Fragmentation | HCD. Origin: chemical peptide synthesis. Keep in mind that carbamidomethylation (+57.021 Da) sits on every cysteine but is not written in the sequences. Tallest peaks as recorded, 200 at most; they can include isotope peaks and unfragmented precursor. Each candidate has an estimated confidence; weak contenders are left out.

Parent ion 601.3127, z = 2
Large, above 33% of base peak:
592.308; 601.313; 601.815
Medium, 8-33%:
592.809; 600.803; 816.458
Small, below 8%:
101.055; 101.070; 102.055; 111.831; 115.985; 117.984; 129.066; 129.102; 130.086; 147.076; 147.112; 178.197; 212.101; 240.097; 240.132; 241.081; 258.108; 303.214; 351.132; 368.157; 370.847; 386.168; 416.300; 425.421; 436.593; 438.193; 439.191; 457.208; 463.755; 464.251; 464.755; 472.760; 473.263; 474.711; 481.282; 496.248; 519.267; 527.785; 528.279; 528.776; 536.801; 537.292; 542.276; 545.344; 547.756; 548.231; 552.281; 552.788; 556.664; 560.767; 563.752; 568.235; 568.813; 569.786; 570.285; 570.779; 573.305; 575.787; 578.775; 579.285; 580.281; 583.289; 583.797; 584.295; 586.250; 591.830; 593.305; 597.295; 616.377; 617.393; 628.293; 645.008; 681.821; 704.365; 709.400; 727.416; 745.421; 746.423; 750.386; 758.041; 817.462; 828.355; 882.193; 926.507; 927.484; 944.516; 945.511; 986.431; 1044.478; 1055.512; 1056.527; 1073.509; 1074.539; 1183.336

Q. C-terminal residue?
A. Lysine, i.e. K.

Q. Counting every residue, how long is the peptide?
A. Residue count: 10.

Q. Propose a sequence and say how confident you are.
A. EQQAEAELRK, probability 99%

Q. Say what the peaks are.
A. 147.112 [y1+] | 303.214 [y2+] | 416.300 [y3+] | 545.344 [y4+] | 616.377 [y5+] | 745.421 [y6+] | 816.458 [y7+] | 944.516 [y8+] | 472.760 [y8++] | 536.801 [y9++] | 258.108 [b2+] | 386.168 [b3+] | 457.208 [b4+] | 586.250 [b5+] | 1055.512 [b9+] | 129.102 [y1-H2O+] | 130.086 [y1-NH3+] | 727.416 [y6-H2O+] | 926.507 [y8-H2O+] | 927.484 [y8-NH3+] | 463.755 [y8-H2O++] | 464.251 [y8-NH3++] | 527.785 [y9-H2O++] | 528.279 [y9-NH3++] | 240.097 [b2-H2O+] | 241.081 [b2-NH3+] | 368.157 [b3-H2O+] | 439.191 [b4-H2O+] | 568.235 [b5-H2O+] | 102.055 [a1+] | 592.308 [p-H2O++] | 601.313 [p++] | 101.070 [imm(Q)] | 464.755 [y8-NH3++ isotope] | 473.263 [y8++ isotope] | 528.776 [y9-NH3++ isotope] | 592.809 [p-H2O++ isotope] | 601.815 [p++ isotope] | 746.423 [y6+ isotope] | 817.462 [y7+ isotope] | 945.511 [y8+ isotope]

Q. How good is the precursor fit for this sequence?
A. Using the theoretical m/z of 601.3122, one obtains an error of +0.8 ppm.